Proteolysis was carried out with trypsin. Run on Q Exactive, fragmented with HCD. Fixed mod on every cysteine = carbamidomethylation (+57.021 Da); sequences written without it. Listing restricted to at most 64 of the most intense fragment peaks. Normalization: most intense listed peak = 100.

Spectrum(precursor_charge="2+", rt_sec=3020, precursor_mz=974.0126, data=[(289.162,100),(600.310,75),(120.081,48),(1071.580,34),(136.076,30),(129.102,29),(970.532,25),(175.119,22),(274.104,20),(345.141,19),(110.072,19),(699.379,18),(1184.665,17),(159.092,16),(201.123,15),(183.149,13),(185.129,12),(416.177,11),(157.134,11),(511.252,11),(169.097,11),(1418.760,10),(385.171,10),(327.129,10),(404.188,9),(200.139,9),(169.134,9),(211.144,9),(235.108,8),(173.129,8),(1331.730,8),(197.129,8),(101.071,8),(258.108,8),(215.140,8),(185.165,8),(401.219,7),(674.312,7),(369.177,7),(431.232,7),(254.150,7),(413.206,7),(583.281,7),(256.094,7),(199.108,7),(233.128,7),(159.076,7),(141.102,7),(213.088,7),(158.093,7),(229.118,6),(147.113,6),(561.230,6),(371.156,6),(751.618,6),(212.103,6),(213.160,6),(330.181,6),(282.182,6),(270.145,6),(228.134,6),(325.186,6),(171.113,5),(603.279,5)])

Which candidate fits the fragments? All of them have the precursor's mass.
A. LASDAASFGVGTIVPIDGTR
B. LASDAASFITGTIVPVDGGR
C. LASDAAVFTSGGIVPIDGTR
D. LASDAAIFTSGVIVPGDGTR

Best fit: B

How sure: very strong, 99%
Interpreted peaks: y(1) at 175.119, y(3) at 289.162, y(4) at 404.188, y(6) at 600.310, y(7) at 699.379, y(10) at 970.532, y(11) at 1071.580, y(12) at 1184.665, y(13) at 1331.730, y(14) at 1418.760, b(2) at 185.129, y(1)-NH3 at 158.093, y(6)-NH3 at 583.281, b(3)-H2O at 254.150, b(4)-H2O at 369.177, b(6)-H2O at 511.252, a(2) at 157.134, int(AS) at 159.076, int(VP-CO) at 169.134, int(IV-CO) at 185.165, int(VP) at 197.129, int(IV) at 213.160, int(IT) at 215.140, int(SF) at 235.108, int(ASD-H2O) at 256.094, int(DAA) at 258.108, int(ASD) at 274.104, int(ASDA) at 345.141, immonium F at 120.081